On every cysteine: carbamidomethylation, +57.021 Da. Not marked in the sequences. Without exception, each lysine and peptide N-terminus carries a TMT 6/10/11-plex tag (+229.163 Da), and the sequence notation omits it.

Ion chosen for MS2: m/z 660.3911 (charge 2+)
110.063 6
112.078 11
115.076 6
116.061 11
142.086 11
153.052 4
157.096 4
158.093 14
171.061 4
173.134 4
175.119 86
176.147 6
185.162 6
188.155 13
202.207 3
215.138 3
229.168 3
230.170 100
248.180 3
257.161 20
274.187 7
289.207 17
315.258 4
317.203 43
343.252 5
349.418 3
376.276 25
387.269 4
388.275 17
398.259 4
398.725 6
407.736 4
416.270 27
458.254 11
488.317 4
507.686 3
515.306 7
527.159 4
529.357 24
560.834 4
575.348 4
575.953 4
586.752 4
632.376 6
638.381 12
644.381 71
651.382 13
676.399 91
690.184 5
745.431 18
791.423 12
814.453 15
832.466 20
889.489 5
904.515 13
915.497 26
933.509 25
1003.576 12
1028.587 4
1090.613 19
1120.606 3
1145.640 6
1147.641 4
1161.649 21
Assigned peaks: 158.093 [y1-NH3]; 175.119 [y1]; 215.138 [int. TI]; 230.170 [whole tag]; 257.161 [y2-NH3]; 274.187 [y2]; 289.207 [a1]; 317.203 [b1]; 387.269 [y3]; 388.275 [a2]; 398.259 [b2-H2O]; 416.270 [b2]; 488.317 [y4]; 529.357 [b3]; 575.348 [y5]; 644.381 [b4]; 651.382 [prec-H2O++]; 676.399 [y6]; 745.431 [b5]; 791.423 [y7]; 814.453 [b6-H2O]; 832.466 [b6]; 904.515 [y8]; 915.497 [b7-H2O]; 933.509 [b7]; 1003.576 [y9]; 1028.587 [b8-H2O]
Suggested sequence: SVIDTSTIVR
Estimated confidence: 0.99
Modified residues: only the fixed ones
Protein match: Striatin (STRN, O43815)
Species: Homo sapiens
Neutral mass: 1318.768 Da
Order not fixed by the main ion series: none

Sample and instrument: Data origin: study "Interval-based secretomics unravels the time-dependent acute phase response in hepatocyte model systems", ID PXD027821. Sample species: Homo sapiens. The digest was prepared with trypsin. Analysis was carried out on Q Exactive.